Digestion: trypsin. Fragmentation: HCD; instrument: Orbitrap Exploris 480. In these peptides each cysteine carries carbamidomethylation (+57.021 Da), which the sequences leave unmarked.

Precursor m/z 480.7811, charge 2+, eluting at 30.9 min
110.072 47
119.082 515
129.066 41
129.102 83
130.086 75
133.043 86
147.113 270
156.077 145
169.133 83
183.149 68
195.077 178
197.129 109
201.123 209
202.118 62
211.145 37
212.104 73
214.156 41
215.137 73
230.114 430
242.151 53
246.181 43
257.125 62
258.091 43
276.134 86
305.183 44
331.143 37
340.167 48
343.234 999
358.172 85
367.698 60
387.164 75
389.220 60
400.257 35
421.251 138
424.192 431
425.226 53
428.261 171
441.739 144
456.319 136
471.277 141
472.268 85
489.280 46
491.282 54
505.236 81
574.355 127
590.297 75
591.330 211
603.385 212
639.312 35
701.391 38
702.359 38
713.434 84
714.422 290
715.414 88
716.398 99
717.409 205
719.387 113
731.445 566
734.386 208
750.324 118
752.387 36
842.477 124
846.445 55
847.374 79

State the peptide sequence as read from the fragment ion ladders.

A precursor at m/z 480.7811 with charge 2+ means a neutral mass of 959.548 Da.

Series: y; read from: C-terminus; start: water plus a proton (19.018):
y1 147.113: +128.095 = K
y2 246.181: +99.068 = V
y3 343.234: +97.053 = P
y4 456.319: +113.085 = L/I
y5 603.385: +147.066 = F
y6 731.445: +128.060 = Q
Last y ion to MH+: 229.11 = a gap consistent with Q + T

b fragments, read from the N-terminus, starting with one proton (1.007):
b2 230.114: +229.107 = a gap consistent with Q + T
b3 358.172: +128.058 = Q
b4 505.236: +147.064 = F

So far the sequence reads [229.107 Da]QFLPVK, with masses in place of the unread parts. I and L are not distinguished.

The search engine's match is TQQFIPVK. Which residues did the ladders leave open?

229.107: TQ, 229.106 by calculation
Its calculated mass is 959.544 Da, and the precursor gives 959.548.

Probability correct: 0.99
Assignments:
mz,ion
129.102,y1-H2O
130.086,y1-NH3
147.113,y1
169.133,int(PV-CO)
183.149,int(IP-CO)
197.129,int(PV)
202.118,a2
211.145,int(IP)
212.104,b2-H2O
230.114,b2
246.181,y2
257.125,int(QQ)
276.134,int(QF)
343.234,y3
358.172,b3
389.220,int(QFI)
456.319,y4
472.268,prec-NH3 2+
505.236,b4
603.385,y5
714.422,y6-NH3
731.445,y6
842.477,y7-NH3